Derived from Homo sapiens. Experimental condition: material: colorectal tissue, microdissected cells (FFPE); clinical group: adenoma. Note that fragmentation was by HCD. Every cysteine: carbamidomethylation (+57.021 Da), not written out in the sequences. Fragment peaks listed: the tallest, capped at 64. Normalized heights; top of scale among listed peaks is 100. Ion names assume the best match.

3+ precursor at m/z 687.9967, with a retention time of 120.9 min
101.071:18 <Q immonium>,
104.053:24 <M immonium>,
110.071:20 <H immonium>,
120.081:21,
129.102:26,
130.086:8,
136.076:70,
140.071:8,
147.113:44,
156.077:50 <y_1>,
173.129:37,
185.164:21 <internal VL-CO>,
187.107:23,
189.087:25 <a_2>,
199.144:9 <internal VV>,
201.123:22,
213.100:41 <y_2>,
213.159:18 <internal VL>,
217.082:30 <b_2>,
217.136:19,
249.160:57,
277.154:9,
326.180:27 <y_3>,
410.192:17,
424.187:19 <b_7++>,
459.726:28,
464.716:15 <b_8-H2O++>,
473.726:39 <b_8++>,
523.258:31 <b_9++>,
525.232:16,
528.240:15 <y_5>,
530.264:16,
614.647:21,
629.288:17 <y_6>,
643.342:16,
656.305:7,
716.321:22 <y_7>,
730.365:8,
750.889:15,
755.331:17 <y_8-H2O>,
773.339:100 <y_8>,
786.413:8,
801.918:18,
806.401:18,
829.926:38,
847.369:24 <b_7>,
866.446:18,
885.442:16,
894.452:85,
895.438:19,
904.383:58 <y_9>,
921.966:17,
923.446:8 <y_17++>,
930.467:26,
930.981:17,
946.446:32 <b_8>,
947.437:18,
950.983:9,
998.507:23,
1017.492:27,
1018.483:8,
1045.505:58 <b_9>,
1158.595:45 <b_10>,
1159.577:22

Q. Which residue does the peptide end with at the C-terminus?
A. H = histidine.

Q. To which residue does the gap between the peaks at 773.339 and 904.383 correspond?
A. A gap of 131.044 fits methionine (M), residue mass 131.040.

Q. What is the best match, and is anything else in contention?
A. SESQCRVVVLMGSTSDLGH 0.99

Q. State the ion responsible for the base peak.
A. m/z 773.339 is identified as y_8, representing the last 8 residues (GSTSDLGH), charge 1+.